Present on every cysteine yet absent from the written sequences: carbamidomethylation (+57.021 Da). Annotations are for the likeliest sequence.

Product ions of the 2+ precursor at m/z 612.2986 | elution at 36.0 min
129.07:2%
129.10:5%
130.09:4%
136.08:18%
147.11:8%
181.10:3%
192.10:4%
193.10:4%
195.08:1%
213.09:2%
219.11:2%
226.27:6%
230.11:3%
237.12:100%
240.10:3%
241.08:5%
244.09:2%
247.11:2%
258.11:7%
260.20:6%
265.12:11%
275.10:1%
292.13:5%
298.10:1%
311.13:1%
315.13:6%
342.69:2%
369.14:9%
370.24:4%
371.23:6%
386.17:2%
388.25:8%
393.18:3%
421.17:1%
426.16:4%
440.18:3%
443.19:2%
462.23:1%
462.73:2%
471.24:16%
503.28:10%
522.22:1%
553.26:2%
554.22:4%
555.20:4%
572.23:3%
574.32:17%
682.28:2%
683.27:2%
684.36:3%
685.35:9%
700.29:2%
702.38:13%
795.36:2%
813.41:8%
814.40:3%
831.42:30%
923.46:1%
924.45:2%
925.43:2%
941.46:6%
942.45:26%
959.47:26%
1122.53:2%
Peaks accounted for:
| m/z | ion |
|---|---|
| 237.12 | a2 |
| 831.42 | y7 |
| 942.45 | y8-NH3 |
| 959.47 | y8 |
| 136.08 | imm Y |
| 574.32 | y5 |
| 471.24 | y8-H2O++ |
| 702.38 | y6 |
| 265.12 | b2 |
| 503.28 | y4 |
| 685.35 | y6-NH3 |
| 147.11 | y1 |
| 813.41 | y7-H2O |
| 388.25 | y3 |
| 258.11 | int(QE) |
| 941.46 | y8-H2O |
| 371.23 | y3-NH3 |
| 315.13 | int(QAD) |
| 260.20 | y2 |
| 292.13 | int(YQ) |
| 129.10 | y1-H2O |
| 130.09 | y1-NH3 |
| 370.24 | y3-H2O |
| 393.18 | b3 |
| 684.36 | y6-H2O |
| 814.40 | y7-NH3 |
| 240.10 | int(QE-H2O) |
| 230.11 | int(QE-CO) |
| 1122.53 | y9 |
| 244.09 | int(DQ) |
| 443.19 | int(QADQ) |
| 342.69 | y6-H2O++ |
| 386.17 | int(QEQ) |
| 553.26 | y9-NH3++ |
| 247.11 | b2-H2O |
| 522.22 | b4 |
| 421.17 | int(YQE) |
Top hit: TYQEQADQLK
Assignment confidence: 99%
Modifications: none
Formula: C52H82N14O20
Monoisotopic mass: 1222.5830 Da
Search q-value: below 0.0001
Taxon: Chlamydomonas reinhardtii
Neutral mass: 1222.583 Da

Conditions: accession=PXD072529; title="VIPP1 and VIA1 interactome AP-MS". Organisms in this study: Synechocystis sp. PCC 6803 and Chlamydomonas reinhardtii. The sample: extract: co-immunoprecipitation eluate, in-gel trypsin digest. Protease used: trypsin. Fragmented using HCD.